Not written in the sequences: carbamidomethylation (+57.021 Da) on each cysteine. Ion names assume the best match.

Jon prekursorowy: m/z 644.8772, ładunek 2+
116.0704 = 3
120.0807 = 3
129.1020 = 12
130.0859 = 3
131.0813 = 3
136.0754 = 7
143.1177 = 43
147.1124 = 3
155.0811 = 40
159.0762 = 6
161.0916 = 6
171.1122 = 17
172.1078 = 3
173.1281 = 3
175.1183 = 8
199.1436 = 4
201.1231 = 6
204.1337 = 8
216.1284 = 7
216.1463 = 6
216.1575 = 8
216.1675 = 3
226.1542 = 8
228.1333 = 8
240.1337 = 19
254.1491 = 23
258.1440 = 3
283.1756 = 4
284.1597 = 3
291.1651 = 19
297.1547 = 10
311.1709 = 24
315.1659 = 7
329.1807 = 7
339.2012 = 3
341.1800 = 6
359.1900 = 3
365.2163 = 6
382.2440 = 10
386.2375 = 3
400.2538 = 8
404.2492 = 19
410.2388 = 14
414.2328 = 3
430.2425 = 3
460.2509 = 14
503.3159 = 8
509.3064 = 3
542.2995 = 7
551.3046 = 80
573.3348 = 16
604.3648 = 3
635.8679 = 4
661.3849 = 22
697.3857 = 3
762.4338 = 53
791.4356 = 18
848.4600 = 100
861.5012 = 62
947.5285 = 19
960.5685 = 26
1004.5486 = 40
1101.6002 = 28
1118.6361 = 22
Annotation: 129.1020 y1-18; 130.0859 y1-17; 131.0813 internal GT-28; 143.1177 a2; 147.1124 y1; 159.0762 internal GT; 171.1122 b2; 173.1281 internal TV-28; 199.1436 internal VV; 201.1231 internal TV; 204.1337 y2; 228.1333 b3; 240.1337 internal GTV-18; 258.1440 internal GTV; 291.1651 y3; 311.1709 b4-18; 329.1807 b4; 359.1900 internal VTGT; 386.2375 y4-18; 404.2492 y4; 410.2388 b5-18; 503.3159 y5; 509.3064 b6-18; 551.3046 y12-17^2; 604.3648 y6; 635.8679 parent-18^2; 661.3849 y7; 762.4338 y8; 861.5012 y9; 960.5685 y10; 1118.6361 y12
First choice: GIGTVVTGTVLSGK
P(correct): 0.99
Modifications: none | Molecular formula: C56H101N15O19 | Calculated mass: 1287.7398 Da | Precursor error: +0.0 ppm | Intensity explained: 54% | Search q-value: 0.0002 | Protein: Selenocysteine-specific elongation factor (selB, B9L5T0) | Position in protein: 190-203 | Order not fixed by the main ion series: G1-I2

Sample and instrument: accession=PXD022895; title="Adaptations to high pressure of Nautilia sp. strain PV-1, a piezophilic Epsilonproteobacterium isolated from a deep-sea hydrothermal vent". Material from Nautilia sp. PV-1 was analysed. Sample details: strain: PV-1; material: cells; genome: NZ_CP026530. The proteins underwent trypsin digestion. Analysis was carried out on Q Exactive HF.